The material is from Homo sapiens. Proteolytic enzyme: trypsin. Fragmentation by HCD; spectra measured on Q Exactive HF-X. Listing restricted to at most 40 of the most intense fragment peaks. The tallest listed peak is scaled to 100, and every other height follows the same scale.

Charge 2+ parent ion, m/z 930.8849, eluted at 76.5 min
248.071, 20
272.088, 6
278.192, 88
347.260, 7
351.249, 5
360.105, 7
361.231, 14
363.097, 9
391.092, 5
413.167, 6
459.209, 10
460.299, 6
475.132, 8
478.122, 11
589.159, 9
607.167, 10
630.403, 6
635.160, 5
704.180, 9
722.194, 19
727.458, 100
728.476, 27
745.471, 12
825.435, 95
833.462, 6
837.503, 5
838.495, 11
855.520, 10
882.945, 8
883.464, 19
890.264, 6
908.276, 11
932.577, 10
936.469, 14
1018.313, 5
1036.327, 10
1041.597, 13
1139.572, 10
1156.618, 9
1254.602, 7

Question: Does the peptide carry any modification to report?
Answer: Yes, list carbamidomethylation on C2, phosphorylation on T13 and a heavy SILAC label on R15.

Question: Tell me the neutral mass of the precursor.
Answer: (m/z − 1.00728) × 2 = 1859.755 Da.

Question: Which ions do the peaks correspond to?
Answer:
m/z 278.192: y2 +PR[Label:13C(6)]
m/z 459.209: y3 +T[Phospho]
m/z 825.435: y7
m/z 1139.572: y9 +WQ
m/z 1254.602: y10 +D
m/z 248.071: b2 +SC[Carbamidomethyl]
m/z 363.097: b3 +D
m/z 478.122: b4 +D
m/z 607.167: b5 +E
m/z 722.194: b6 +D
m/z 908.276: b7 +W
m/z 1036.327: b8 +Q
m/z 361.231: y3-H3PO4
m/z 460.299: y4-H3PO4
m/z 630.403: y6-H3PO4
m/z 727.458: y7-H3PO4
m/z 855.520: y8-H3PO4
m/z 936.469: y8-NH3
m/z 1041.597: y9-H3PO4
m/z 1156.618: y10-H3PO4
m/z 589.159: b5-H2O
m/z 704.180: b6-H2O
m/z 890.264: b7-H2O
m/z 360.105: int. DDE
m/z 391.092: int. C[Carbamidomethyl]DD
m/z 475.132: int. DDED

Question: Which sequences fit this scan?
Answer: SC[Carbamidomethyl]DDEDWQPGLVT[Phospho]PR[Label:13C(6)]
Match confidence: 0.99

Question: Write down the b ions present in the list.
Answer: b2, b3, b4, b5, b6, b7 and b8.

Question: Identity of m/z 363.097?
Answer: m/z 363.097 = b3; the first 3 residues (SCD), charge 1+.